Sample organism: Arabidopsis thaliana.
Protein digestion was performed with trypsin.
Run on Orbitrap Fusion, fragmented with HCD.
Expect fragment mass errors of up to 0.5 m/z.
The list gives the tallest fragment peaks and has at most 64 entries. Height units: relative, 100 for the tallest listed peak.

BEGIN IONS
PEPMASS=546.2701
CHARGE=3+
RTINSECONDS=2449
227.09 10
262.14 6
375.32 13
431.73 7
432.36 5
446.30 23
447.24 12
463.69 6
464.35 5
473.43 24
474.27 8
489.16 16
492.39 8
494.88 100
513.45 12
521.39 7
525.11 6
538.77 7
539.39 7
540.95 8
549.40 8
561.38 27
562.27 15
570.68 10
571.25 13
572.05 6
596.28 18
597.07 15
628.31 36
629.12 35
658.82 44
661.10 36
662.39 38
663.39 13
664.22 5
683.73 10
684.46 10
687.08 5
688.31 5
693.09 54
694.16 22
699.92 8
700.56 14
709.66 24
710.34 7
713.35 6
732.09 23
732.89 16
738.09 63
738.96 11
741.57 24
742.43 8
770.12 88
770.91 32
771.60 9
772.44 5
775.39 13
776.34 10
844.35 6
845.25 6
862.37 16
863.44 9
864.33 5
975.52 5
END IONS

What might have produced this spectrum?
{"SSM[Oxidation]ARPESLTDALSR": "99%"}

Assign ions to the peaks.
y12++ (658.82), y6+ (662.39), b6-H2O+ (628.31), y5+ (561.38), y4+ (446.30), y13++ or b14++ (732.09), b11++ (596.28), b8+ (862.37), y6+ iso1 (663.39), y3+ (375.32), b8+ iso1 (863.44), b5+ (549.40), b10++ (538.77), b8-H2O+ (844.35), y2+ (262.14), b9+ (975.52), b13++ (688.31)

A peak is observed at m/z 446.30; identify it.
That's y4+ at m/z 446.30, in other words the last 4 residues (ALSR), charge 1+.

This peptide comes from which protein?
PRA1 family protein B1 (PRA1B1, Q9LYN0), residues 54 to 68.